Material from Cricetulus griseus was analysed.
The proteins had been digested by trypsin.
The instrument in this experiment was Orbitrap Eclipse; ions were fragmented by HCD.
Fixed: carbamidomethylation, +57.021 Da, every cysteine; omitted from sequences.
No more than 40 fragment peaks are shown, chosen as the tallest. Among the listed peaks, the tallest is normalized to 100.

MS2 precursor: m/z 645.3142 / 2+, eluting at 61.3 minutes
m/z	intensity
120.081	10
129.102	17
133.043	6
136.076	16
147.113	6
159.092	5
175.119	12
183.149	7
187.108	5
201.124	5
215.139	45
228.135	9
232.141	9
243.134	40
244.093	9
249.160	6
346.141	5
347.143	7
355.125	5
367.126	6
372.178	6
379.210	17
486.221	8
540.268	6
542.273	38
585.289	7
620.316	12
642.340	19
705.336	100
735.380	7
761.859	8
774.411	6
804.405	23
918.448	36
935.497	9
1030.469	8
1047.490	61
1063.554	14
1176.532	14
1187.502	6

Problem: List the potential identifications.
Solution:
1. LEENVYYFGR: firm, 99%

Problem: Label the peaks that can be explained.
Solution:
y1 175.12
y2 232.14
y3 379.21
y4 542.27
y5 705.34
y6 804.41
y7 918.45
y8 1047.49
y9 1176.53
b2 243.13
b3 372.18
b4 486.22
b5 585.29
y8-NH3 1030.47
a2 215.14
int EN 244.09
F immonium 120.08
Y immonium 136.08

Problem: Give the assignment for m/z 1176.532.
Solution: The signal at m/z 1176.532 corresponds to y9, namely the last 9 residues (EENVYYFGR), charge 1+.

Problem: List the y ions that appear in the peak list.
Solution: y1, y2, y3, y4, y5, y6, y7, y8 and y9.